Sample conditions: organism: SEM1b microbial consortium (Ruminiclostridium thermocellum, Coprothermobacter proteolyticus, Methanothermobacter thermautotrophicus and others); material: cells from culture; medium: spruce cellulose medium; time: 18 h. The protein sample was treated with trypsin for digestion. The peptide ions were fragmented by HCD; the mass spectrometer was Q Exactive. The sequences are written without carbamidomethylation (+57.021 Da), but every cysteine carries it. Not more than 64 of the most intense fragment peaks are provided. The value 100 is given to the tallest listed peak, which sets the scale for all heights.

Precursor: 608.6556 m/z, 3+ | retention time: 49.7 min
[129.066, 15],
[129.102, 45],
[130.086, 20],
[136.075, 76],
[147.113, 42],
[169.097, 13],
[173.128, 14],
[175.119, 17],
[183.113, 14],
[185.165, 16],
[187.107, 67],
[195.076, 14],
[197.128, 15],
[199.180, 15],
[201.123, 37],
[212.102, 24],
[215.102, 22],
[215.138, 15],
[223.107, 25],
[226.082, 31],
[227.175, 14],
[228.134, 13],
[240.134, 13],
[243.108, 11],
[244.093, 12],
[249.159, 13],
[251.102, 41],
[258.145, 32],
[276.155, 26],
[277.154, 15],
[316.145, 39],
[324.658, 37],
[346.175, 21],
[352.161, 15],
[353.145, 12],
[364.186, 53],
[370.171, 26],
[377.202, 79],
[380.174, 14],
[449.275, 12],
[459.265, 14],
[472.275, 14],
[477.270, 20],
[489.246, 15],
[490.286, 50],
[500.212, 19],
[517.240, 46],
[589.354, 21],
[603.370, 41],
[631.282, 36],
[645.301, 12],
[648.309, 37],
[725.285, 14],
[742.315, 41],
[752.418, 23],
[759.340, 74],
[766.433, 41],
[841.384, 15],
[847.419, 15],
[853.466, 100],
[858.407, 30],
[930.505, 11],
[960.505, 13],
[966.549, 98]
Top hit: NPTGFNQVLSYLLTEK (highly likely)
PTMs: none | Chemical formula: C83H130N20O26 | Calculated mass: 1822.9465 Da | Precursor mass error: -0.8 ppm | Matched intensity: 75% | Bond coverage: 13 of 15 | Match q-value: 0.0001 | Source protein: Lipid II isoglutaminyl synthase (glutamine-hydrolyzing) subunit MurT (murT, A3DCJ9) | Position in protein: 338-353 | Measured neutral mass: 1822.945 Da | Order not shown by the fragments: N1-P2, T3-G4
Peak identities: 853.47 -> y(7), 966.55 -> y(8), 377.20 -> y(3), 136.08 -> Imm-Y, 759.34 -> b(7), 364.19 -> int LSY, 490.29 -> y(4), 517.24 -> b(5), 129.10 -> y(1)-18, 147.11 -> y(1), 251.10 -> int SY, 742.32 -> b(7)-17, 766.43 -> y(6), 603.37 -> y(5), 201.12 -> int LS, 631.28 -> b(6), 258.15 -> y(2)-18, 858.41 -> b(8), 370.17 -> b(4), 276.16 -> y(2), 223.11 -> int SY-28, 212.10 -> b(2), 346.18 -> int LSY-18, 477.27 -> int LSYL, 130.09 -> y(1)-17, 500.21 -> b(5)-17, 277.15 -> int YL, 841.38 -> b(8)-17, 352.16 -> b(4)-18, 489.25 -> a(5), 215.14 -> int LT, 199.18 -> int LL-28, 197.13 -> int LT-18, 183.11 -> int LS-18, 173.13 -> int LS-28, 195.08 -> b(2)-17, 227.18 -> int LL, 472.28 -> y(4)-18, 228.13 -> int QV, 249.16 -> int YL-28, 645.30 -> int PTGFNQ, 353.15 -> b(4)-17, 243.11 -> int NQ